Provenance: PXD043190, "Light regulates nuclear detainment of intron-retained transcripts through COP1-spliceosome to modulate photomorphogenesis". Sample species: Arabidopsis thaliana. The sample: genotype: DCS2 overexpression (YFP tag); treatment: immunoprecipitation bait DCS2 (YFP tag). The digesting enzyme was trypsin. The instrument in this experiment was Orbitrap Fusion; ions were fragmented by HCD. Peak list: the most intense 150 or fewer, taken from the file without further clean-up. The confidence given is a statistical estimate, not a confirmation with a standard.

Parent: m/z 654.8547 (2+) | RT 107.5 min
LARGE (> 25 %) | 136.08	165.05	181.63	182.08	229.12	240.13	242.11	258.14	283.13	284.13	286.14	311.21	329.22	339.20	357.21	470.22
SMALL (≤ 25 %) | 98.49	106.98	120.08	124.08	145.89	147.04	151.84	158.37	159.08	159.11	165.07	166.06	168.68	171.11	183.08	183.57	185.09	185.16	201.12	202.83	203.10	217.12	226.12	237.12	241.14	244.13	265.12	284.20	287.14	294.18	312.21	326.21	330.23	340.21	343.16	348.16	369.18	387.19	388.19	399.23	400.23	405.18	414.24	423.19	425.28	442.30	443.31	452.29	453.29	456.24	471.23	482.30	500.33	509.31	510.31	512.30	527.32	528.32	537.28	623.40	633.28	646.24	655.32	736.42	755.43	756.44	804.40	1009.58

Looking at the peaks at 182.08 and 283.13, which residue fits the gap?
The two peaks differ by 101.05; this matches threonine (T), residue mass 101.05.

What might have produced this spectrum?
LGSVIGIDLGTTY
Estimated confidence: high

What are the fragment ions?
imm Y: 136.08
b_2: 171.11
y_1: 182.08
y_1 isotope: 183.08
internal GSV-H2O: 226.12
b_3-H2O: 240.13
b_3-H2O isotope: 241.14
internal GSV: 244.13
b_3: 258.14
y_2-H2O: 265.12
y_2: 283.13
y_2 isotope: 284.13
internal IGI: 284.20
internal GID: 286.14
internal GID isotope: 287.14
a_4: 329.22
b_4-H2O: 339.20
b_4-H2O isotope: 340.21
b_4: 357.21
internal DLGT: 387.19
internal IGID: 399.23
internal IGID isotope: 400.23
y_4-H2O: 423.19
b_5-H2O: 452.29
b_6-H2O: 509.31
b_6-H2O isotope: 510.31
b_6: 527.32
b_8: 755.43
b_8 isotope: 756.44

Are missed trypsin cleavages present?
None were missed.

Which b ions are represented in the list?
b2, b3, b4, b6 and b8.

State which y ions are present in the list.
y1 and y2.

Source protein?
Heat shock 70 kDa protein BIP1 (BIP1, Q9LKR3), residues 34 to 46; it is shared, with other genes numbering 4.